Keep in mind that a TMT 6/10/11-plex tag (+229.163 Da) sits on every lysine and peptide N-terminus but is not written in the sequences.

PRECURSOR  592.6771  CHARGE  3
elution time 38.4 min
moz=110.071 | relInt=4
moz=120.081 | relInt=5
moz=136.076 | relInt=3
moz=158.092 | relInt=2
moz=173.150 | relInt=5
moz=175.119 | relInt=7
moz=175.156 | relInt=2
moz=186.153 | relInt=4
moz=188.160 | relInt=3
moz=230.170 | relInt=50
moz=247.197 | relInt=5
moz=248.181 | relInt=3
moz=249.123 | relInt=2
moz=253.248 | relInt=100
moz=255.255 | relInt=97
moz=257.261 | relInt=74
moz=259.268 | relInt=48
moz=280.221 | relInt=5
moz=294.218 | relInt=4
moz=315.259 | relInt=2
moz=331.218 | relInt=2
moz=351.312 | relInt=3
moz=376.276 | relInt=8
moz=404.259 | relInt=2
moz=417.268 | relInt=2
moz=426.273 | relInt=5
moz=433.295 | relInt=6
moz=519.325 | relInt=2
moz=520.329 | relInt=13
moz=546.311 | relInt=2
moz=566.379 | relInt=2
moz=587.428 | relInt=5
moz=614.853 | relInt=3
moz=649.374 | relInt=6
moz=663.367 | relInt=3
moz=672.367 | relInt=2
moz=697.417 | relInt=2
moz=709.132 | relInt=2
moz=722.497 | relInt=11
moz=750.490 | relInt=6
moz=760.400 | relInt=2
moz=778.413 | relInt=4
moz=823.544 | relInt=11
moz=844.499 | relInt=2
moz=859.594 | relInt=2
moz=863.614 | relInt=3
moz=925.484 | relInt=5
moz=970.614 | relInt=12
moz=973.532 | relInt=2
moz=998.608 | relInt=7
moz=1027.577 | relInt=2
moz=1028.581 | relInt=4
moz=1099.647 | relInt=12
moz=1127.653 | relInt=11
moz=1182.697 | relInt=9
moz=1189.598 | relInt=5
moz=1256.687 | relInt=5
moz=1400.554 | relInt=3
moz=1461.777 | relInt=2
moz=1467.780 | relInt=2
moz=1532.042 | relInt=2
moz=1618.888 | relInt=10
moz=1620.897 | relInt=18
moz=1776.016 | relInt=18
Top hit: KYTFEESGK (prob. 99%)
Mods: only the fixed ones; Elemental formula: C73[13C]12H133N14[15N]3O23; Calculated monoisotopic mass: 1775.0074 Da; Precursor error: +1.2 ppm; Bond coverage: 8 of 8; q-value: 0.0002; Precursor neutral mass: 1775.009 Da; Residues whose order the peaks leave open: none
Peak labels: {"230.17": "whole tag", "1776.02": "prec", "520.33": "y3", "970.61": "a4", "722.50": "a2", "823.54": "a3", "1127.65": "b5", "376.28": "y1", "998.61": "b4", "433.30": "y2", "649.37": "y4", "750.49": "b2", "1256.69": "b6", "925.48": "y6", "1189.60": "y8", "426.27": "b3²⁺", "120.08": "imm(F)", "587.43": "b1", "294.22": "b1²⁺", "778.41": "y5", "136.08": "imm(Y)", "663.37": "b7-H2O²⁺", "760.40": "y5-H2O", "672.37": "b7²⁺", "417.27": "b3-H2O²⁺"}

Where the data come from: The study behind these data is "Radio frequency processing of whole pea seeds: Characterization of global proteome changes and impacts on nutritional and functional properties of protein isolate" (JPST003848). Organism: Lathyrus oleraceus subsp. oleraceus. Peptides were generated by digestion with trypsin. Instrument | Q Exactive.